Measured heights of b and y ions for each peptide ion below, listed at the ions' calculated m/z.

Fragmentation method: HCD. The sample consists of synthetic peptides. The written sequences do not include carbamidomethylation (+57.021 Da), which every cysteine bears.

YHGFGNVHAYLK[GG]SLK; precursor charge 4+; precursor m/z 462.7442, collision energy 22
(147.113,52) [y1]
(260.197,18) [y2]
(295.187,8) [y4(2+)]
(301.130,86) [b2]
(347.229,89) [y3]
(351.729,4) [y5(2+)]
(358.151,5) [b3]
(456.709,14) [b8(2+)]
(468.779,9) [y7(2+)]
(492.228,28) [b9(2+)]
(497.609,21) [y12(3+)]
(501.249,38) [b12(3+)]
(516.616,25) [y13(3+)]
(530.260,14) [b13(3+)]
(537.309,21) [y8(2+)]
(562.302,29) [y14(3+)]
(567.955,24) [b14(3+)]
(573.759,73) [b10(2+)]
(586.843,5) [y9(2+)]
(589.367,40) [y4]
(630.301,56) [b11(2+)]
(643.864,25) [y10(2+)]
(672.375,100) [y11(2+)]
(676.284,10) [b6]
(745.909,21) [y12(2+)]
(751.370,7) [b12(2+)]
(775.352,11) [b7]
(794.886,4) [b13(2+)]

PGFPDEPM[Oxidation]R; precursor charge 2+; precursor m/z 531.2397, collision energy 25
(155.081,43) [b2]
(302.150,57) [b3]
(380.668,19) [y6(2+)]
(419.207,8) [y3]
(454.203,24) [y7(2+)]
(514.230,8) [b5]
(548.250,19) [y4]
(643.272,3) [b6]
(663.277,8) [y5]
(760.329,100) [y6]
(907.398,8) [y7]
(964.419,19) [y8]

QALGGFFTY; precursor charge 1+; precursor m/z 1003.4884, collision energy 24
(200.103,4) [b2]
(283.129,7) [y2]
(313.187,9) [b3]
(370.208,10) [b4]
(427.230,13) [b5]
(430.197,16) [y3]
(574.298,62) [b6]
(577.266,9) [y4]
(634.287,7) [y5]
(691.309,41) [y6]
(721.367,82) [b7]
(804.393,100) [y7]
(822.414,79) [b8]
(875.430,5) [y8]

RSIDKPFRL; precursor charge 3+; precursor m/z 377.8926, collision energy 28
(132.102,4) [y1]
(244.140,7) [b2]
(266.666,35) [y4(2+)]
(288.203,2) [y2]
(330.713,2) [y5(2+)]
(349.203,2) [b6(2+)]
(357.224,19) [b3]
(435.271,25) [y3]
(472.251,67) [b4]
(532.324,100) [y4]
(600.346,17) [b5]
(660.419,3) [y5]
(775.446,1) [y6]